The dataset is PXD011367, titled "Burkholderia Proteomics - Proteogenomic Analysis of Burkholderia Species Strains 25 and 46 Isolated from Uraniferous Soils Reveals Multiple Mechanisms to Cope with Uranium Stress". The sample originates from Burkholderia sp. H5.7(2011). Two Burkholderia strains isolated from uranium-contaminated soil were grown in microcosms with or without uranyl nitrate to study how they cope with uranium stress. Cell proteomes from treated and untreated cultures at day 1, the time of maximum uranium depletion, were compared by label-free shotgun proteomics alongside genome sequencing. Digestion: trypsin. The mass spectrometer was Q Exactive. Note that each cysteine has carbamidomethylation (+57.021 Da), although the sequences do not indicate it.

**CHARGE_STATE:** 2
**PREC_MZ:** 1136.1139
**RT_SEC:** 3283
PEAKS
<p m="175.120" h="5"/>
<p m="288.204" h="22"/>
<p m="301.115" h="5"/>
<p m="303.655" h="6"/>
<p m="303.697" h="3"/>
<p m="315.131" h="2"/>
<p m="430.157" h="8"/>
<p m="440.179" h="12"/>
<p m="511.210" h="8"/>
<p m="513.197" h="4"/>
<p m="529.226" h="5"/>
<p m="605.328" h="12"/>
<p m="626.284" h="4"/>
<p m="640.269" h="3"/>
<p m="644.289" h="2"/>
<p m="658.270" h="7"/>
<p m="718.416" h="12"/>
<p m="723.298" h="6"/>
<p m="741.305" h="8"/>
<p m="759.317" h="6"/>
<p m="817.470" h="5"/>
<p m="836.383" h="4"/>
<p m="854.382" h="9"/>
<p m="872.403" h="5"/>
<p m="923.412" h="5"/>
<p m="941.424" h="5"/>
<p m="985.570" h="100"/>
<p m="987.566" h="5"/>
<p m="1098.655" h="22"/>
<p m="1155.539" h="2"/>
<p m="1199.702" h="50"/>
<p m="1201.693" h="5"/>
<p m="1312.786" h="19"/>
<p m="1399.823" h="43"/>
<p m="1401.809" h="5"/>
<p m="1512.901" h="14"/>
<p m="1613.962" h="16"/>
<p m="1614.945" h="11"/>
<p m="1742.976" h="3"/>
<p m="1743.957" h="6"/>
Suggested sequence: EVDGGAETLSLTLPAVITTDLR
Assignment confidence: 0.99
PTMs: none; Molecular formula: C98H167N25O36; Calculated mass: 2270.2006 Da; Precursor error: +5.6 ppm; Bonds covered: 12 of 21; From protein: Electron transfer flavoprotein subunit beta (VL15_26675, A0A0J5ZHX1); Precursor neutral mass: 2270.213 Da; Order not fixed by the main ion series: E1-A6, P14-V16, T18-D20
Annotation: 985.570 (y9), 1199.702 (y11), 1399.823 (y13), 1098.655 (y10), 288.204 (y2), 1312.786 (y12), 1613.962 (y15), 1512.901 (y14), 605.328 (y5), 718.416 (y6), 440.179 (b5-H2O), 511.210 (b6-H2O), 741.305 (b8-H2O), 658.270 (b7), 759.317 (b8), 941.424 (b10-H2O), 175.120 (y1), 301.115 (int. DGGA), 529.226 (b6), 872.403 (b9), 315.131 (int. GGAE)